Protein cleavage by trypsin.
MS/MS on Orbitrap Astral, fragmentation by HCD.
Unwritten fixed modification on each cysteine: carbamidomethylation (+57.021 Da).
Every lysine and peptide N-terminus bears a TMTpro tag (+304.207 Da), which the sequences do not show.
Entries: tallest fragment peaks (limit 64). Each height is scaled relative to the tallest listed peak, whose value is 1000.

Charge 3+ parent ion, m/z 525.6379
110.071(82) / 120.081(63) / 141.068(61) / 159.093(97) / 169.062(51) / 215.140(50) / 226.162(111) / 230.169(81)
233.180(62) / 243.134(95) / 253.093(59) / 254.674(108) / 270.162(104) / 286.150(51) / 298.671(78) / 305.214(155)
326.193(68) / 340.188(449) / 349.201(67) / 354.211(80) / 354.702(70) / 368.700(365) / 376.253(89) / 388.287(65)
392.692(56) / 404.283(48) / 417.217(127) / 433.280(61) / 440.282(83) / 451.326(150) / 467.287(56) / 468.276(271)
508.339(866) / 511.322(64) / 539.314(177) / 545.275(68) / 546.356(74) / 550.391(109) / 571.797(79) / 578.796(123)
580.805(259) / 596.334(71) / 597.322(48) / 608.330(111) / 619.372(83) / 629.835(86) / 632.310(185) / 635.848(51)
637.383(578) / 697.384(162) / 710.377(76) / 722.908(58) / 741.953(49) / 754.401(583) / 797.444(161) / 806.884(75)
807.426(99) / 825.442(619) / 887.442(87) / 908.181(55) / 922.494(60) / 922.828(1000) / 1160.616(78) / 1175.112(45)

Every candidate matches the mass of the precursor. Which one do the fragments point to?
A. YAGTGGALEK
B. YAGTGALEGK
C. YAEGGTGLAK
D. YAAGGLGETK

B.

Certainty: firm, 99%
Identified fragments:
508.339 → y(2)
825.442 → b(6)
754.401 → b(5)
637.383 → y(3)
468.276 → b(1)
539.314 → b(2)
697.384 → b(4)
797.444 → a(6)
305.214 → tag ion
451.326 → y(1)
226.162 → y(1)++
254.674 → y(2)++
807.426 → b(6)-H2O
243.134 → internal-LE
619.372 → y(3)-H2O
440.282 → a(1)
596.334 → b(3)
511.322 → a(2)
215.140 → internal-LE-CO